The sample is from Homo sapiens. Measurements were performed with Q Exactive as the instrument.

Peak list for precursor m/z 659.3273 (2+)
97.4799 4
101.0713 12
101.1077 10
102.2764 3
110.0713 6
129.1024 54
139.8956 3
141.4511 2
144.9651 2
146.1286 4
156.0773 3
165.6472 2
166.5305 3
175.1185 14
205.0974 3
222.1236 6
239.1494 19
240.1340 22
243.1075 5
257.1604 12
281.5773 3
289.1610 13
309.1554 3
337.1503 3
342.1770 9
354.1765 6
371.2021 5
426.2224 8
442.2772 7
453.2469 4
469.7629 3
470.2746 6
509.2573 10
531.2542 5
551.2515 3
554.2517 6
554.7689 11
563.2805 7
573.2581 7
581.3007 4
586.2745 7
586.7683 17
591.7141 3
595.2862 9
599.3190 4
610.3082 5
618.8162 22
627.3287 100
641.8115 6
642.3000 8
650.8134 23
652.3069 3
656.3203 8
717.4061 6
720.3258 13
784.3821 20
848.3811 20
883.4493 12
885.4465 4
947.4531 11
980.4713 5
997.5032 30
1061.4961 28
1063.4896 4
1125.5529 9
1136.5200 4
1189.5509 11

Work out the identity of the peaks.
101.0713 is imm Q, 101.1077 is a1, 110.0713 is imm H, 175.1185 is y1, 239.1494 is b2-H2O, 240.1340 is b2-NH3, 243.1075 is int(QN), 257.1604 is b2, 289.1610 is y2, 342.1770 is int(QNV), 354.1765 is b3-NH3, 371.2021 is b3, 426.2224 is y3, 442.2772 is a4, 453.2469 is b4-NH3, 470.2746 is b4, 509.2573 is y4-CH4SO, 531.2542 is y8 2+, 563.2805 is b9-H2O 2+, 573.2581 is y4, 581.3007 is b5-NH3, 586.7683 is y9-NH3 2+, 595.2862 is y9 2+, 627.3287 is p-CH4SO 2+, 650.8134 is p-NH3 2+, 656.3203 is y5-CH4SO, 720.3258 is y5, 784.3821 is y6-CH4SO, 848.3811 is y6, 883.4493 is y7-CH4SO, 947.4531 is y7, 997.5032 is y8-CH4SO, 1061.4961 is y8, 1125.5529 is b9-H2O, 1189.5509 is y9

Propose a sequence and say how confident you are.
KQNVQFM[Oxidation]HNR
Assignment confidence: very strong

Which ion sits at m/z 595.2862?
m/z 595.2862 is assigned as y9 2+, that is, the last 9 residues (QNVQFMHNR), charge 2+.